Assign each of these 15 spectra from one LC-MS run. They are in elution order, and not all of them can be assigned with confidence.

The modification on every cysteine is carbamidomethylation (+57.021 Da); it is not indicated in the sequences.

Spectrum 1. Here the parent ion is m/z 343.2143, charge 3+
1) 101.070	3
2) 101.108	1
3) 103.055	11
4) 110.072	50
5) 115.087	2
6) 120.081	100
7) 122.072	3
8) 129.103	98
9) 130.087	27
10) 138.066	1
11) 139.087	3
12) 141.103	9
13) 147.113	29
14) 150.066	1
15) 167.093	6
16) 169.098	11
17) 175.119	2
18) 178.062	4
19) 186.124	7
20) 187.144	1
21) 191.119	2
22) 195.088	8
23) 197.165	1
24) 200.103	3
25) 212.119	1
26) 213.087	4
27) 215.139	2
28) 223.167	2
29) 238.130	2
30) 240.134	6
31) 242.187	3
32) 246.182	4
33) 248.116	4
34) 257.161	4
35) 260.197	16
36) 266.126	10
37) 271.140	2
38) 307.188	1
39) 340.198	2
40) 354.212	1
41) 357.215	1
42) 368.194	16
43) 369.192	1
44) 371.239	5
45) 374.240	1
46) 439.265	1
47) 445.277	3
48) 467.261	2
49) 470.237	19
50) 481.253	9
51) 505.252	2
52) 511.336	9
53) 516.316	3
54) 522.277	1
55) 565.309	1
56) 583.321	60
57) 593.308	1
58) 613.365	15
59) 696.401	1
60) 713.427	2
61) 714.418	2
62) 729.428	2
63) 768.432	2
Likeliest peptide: KAVLQNNIK 55%; alternatively GKLTRPDIK 20%
Fragment ions for the leading candidate:
147.113 → y1
260.197 → y2
374.240 → y3
729.428 → y6
768.432 → b7
129.103 → y1-H2O
130.087 → y1-NH3
242.187 → y2-H2O
357.215 → y3-NH3
141.103 → b3-H2O++
101.108 → a1
101.070 → imm(Q)

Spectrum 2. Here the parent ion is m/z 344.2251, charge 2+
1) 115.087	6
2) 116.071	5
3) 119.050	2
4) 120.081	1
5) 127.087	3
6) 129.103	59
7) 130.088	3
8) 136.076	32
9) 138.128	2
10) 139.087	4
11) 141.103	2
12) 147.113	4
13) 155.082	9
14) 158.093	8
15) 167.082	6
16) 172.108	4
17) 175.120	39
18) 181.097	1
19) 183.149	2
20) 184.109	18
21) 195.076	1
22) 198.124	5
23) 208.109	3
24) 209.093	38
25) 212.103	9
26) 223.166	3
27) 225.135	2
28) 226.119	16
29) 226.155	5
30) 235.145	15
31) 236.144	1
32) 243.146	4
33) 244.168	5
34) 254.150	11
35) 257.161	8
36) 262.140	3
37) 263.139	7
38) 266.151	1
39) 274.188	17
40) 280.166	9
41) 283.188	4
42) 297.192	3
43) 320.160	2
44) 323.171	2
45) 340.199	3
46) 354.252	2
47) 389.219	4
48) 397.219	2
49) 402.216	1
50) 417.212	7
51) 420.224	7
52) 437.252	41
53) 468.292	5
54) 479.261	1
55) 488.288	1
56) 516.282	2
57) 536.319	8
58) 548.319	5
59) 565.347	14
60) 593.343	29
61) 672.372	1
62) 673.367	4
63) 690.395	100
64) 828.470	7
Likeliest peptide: no peptide assigned

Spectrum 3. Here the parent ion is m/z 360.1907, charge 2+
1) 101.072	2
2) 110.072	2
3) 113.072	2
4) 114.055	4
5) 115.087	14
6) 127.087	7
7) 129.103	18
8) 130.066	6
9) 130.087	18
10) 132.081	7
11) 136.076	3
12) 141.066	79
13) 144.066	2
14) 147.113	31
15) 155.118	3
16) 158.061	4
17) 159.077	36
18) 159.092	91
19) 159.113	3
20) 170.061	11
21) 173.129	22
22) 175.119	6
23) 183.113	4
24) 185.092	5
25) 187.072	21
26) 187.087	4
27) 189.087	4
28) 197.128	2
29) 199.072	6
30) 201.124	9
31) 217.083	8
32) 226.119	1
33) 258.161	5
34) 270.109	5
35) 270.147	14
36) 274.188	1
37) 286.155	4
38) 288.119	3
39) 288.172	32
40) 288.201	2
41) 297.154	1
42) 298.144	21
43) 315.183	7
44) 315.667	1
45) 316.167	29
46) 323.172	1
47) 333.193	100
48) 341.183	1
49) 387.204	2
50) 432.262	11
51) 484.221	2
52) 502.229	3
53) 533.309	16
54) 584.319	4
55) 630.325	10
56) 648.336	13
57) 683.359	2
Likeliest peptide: unassigned

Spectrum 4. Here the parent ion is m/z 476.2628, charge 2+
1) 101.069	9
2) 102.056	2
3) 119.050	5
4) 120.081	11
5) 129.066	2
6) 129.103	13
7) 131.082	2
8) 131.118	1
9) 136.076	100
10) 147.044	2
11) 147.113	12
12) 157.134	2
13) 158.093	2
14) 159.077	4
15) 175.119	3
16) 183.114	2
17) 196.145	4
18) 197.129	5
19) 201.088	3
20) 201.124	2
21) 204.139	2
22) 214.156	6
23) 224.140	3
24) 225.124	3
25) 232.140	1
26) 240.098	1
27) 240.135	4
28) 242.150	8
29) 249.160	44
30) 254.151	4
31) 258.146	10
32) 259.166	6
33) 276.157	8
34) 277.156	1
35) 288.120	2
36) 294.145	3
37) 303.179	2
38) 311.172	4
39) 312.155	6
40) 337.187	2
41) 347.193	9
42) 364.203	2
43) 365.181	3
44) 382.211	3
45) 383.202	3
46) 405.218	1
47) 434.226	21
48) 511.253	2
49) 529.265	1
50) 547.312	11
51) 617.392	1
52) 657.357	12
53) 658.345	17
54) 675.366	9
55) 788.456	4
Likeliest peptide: no reliable match

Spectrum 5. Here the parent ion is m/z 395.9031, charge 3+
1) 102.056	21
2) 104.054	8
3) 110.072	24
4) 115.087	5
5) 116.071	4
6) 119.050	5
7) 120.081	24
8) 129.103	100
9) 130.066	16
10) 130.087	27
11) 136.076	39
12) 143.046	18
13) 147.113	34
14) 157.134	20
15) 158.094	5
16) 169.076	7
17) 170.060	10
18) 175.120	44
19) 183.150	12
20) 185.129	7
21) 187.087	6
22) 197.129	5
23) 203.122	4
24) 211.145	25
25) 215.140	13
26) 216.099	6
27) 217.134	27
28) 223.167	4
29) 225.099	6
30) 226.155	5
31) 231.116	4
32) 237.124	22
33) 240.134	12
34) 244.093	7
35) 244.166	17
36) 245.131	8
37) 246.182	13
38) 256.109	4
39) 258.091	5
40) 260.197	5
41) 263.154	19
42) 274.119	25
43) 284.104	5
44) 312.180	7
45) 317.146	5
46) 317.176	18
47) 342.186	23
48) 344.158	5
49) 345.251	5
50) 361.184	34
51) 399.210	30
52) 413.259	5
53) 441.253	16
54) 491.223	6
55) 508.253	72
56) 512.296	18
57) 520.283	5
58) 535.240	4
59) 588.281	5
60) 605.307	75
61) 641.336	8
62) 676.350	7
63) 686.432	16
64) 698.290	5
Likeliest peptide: IEEKPLMVVK 80%
Fragment ions:
147.113 → y1
246.182 → y2
345.251 → y3
686.432 → y6
129.103 → y1-H2O
130.087 → y1-NH3
215.140 → a2
102.056 → imm(E)
104.054 → imm(M)

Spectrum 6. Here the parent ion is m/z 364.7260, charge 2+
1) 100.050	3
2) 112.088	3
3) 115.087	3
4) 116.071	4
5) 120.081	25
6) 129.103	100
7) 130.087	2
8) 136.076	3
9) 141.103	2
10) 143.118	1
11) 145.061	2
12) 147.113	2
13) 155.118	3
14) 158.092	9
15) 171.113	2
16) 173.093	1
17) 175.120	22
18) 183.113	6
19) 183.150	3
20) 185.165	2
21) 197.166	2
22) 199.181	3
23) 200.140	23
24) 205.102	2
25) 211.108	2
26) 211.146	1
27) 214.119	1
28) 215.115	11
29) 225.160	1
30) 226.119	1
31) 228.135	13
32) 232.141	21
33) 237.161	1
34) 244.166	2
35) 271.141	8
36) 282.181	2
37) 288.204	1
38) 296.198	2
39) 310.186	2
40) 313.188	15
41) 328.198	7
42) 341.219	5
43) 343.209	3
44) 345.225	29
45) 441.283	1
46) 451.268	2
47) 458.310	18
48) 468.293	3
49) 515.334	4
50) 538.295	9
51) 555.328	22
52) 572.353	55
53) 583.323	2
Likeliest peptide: GVNLLGR 90%
Molecular formula: C31H57N11O9
Calculated monoisotopic mass: 727.4341 Da
Cleavages seen: 5 of 6
Order not fixed by the main ion series: G1-V2
Fragment ions:
175.120 → y1
232.141 → y2
345.225 → y3
458.310 → y4
572.353 → y5
271.141 → b3
158.092 → y1-NH3
215.115 → y2-NH3
328.198 → y3-NH3
441.283 → y4-NH3
555.328 → y5-NH3
129.103 → a2
143.118 → int(LG-CO)
171.113 → int(LG)
200.140 → int(NL-CO)
214.119 → int(VN)
228.135 → int(NL)
341.219 → int(NLL)
112.088 → imm(R-NH3)

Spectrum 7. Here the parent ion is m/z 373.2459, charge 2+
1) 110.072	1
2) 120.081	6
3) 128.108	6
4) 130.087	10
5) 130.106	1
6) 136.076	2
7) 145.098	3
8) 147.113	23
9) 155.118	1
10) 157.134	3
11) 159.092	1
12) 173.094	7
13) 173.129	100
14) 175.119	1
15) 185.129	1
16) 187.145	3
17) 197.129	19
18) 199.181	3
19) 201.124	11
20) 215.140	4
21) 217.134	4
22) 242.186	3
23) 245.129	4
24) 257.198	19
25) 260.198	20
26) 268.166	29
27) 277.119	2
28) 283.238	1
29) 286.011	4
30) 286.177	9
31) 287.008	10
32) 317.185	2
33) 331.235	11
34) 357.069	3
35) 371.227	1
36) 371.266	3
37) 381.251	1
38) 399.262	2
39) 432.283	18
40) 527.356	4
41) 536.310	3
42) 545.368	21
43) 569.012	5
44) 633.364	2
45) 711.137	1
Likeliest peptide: SLLTALK 60%; alternatively VTLTALK 25%
Fragment ions for the leading candidate:
147.113 → y1
260.198 → y2
331.235 → y3
432.283 → y4
545.368 → y5
201.124 → b2
130.087 → y1-NH3
242.186 → y2-H2O
527.356 → y5-H2O
173.129 → a2
145.098 → int(TA-CO)
157.134 → int(AL-CO)
173.094 → int(TA)
185.129 → int(AL)
187.145 → int(LT-CO)
197.129 → int(LT-H2O)
215.140 → int(LT)
268.166 → int(LTA-H2O)
286.177 → int(LTA)
399.262 → int(LLTA)

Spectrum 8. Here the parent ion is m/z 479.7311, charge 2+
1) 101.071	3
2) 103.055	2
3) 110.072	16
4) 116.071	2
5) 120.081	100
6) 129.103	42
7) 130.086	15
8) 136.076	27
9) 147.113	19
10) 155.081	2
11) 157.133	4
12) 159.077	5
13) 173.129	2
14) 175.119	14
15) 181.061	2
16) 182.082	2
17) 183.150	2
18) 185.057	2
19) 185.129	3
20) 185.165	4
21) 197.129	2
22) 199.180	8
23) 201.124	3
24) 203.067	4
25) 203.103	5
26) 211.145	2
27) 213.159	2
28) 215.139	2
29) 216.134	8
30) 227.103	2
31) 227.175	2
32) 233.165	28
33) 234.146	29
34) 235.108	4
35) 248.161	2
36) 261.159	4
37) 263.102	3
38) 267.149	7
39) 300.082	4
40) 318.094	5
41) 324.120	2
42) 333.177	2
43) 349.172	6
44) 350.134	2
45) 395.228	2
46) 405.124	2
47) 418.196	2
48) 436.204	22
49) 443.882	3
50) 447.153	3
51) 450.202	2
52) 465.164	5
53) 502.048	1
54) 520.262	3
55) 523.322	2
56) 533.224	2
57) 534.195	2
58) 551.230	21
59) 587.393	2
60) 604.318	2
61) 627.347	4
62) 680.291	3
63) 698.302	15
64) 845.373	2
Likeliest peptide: no confident match

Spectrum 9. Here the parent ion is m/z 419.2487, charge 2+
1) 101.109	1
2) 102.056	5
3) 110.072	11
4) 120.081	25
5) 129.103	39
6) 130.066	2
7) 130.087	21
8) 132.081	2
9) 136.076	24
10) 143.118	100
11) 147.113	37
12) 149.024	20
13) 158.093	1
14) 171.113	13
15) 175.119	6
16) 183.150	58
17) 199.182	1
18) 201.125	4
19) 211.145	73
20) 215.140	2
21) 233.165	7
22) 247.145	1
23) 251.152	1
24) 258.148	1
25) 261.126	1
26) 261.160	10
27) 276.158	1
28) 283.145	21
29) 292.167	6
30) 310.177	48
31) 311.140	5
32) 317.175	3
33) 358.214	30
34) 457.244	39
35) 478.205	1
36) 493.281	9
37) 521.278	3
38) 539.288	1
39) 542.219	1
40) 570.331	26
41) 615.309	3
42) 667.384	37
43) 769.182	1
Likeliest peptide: AVPLFYK 90%
Molecular formula: C43H64N8O9
Calculated monoisotopic mass: 836.4796 Da
Cleavages seen: 5 of 6
Order not fixed by the main ion series: A1-V2
Fragment ions:
147.113 → y1
310.177 → y2
457.244 → y3
570.331 → y4
667.384 → y5
171.113 → b2
129.103 → y1-H2O
130.087 → y1-NH3
292.167 → y2-H2O
143.118 → a2
183.150 → int(PL-CO)
211.145 → int(PL)
233.165 → int(LF-CO)
261.160 → int(LF)
283.145 → int(FY-CO)
311.140 → int(FY)
358.214 → int(PLF)
521.278 → int(PLFY)
101.109 → imm(K)
120.081 → imm(F)
136.076 → imm(Y)

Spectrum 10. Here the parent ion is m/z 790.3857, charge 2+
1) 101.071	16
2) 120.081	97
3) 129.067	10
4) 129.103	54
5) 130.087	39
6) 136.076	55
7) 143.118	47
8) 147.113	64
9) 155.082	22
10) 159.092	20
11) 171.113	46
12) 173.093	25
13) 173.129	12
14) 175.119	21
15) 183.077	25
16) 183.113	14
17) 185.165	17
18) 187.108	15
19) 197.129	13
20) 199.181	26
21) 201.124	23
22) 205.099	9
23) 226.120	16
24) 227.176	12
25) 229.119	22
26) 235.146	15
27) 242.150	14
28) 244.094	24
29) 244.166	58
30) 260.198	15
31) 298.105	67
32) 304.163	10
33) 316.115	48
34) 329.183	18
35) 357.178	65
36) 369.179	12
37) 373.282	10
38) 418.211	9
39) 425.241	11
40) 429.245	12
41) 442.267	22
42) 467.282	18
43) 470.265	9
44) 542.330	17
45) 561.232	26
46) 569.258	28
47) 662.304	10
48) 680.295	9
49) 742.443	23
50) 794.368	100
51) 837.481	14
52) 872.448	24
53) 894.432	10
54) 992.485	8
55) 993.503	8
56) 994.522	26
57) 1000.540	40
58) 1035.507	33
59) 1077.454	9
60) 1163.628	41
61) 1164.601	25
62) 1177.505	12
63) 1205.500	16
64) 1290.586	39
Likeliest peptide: unidentified

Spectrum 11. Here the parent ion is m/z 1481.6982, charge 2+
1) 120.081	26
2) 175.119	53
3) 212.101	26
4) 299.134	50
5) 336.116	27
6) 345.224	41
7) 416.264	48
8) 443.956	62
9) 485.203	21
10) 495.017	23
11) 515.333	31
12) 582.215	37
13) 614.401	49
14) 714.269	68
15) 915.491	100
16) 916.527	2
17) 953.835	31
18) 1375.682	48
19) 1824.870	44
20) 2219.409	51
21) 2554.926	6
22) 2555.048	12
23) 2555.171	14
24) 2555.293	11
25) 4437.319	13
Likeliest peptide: unassigned
Part of the spectrum fits: DPNSGENIFYGDYLFNAQGEDVVAGIR/2 at m/z 1480.69, with y1 175.119, y3 345.224, y4 416.264, y5 515.333, y6 614.401, b7 714.269, y9 915.491

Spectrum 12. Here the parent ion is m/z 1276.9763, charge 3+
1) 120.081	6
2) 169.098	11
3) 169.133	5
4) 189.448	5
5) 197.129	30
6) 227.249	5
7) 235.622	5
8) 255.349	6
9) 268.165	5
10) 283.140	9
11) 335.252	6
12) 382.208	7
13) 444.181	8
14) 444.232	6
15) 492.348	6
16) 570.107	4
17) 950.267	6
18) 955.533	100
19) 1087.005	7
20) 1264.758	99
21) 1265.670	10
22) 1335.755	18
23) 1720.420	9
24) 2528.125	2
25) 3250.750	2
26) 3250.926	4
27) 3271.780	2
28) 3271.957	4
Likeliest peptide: VPAIPANVTDMLSCFEGCTSLTEAPVLPANVTNIAR 60%
Fragment ions:
955.533 → y9
197.129 → b2
268.165 → b3
169.133 → a2
169.098 → int(PA)
283.140 → int(PAN)
382.208 → int(PANV)
120.081 → imm(F)

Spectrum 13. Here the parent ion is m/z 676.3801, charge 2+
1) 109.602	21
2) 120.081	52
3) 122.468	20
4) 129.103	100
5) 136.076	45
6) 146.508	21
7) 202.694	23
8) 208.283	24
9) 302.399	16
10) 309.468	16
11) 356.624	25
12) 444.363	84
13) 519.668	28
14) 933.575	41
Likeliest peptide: unidentified

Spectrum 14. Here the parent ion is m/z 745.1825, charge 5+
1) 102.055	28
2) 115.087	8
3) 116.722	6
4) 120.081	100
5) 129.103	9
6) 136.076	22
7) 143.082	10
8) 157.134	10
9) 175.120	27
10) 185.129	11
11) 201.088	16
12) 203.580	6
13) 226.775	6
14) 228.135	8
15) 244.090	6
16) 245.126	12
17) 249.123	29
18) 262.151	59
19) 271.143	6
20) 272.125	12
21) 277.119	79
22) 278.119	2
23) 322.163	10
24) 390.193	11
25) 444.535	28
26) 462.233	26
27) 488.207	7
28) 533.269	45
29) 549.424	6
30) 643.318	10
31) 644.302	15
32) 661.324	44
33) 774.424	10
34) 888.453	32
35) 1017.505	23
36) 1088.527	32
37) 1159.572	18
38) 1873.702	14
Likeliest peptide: unknown

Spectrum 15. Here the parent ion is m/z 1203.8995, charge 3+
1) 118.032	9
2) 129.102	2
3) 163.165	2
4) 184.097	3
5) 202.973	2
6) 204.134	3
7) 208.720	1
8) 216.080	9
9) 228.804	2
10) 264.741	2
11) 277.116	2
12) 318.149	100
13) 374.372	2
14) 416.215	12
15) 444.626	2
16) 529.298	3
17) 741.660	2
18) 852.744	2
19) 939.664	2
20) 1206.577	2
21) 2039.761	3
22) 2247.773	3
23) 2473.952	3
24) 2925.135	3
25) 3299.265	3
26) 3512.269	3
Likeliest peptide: unassigned

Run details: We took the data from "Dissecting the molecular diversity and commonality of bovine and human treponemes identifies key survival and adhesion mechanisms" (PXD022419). Recorded for this sample: material: cell pellet. Enzyme: trypsin. Instrument for these spectra: Q Exactive.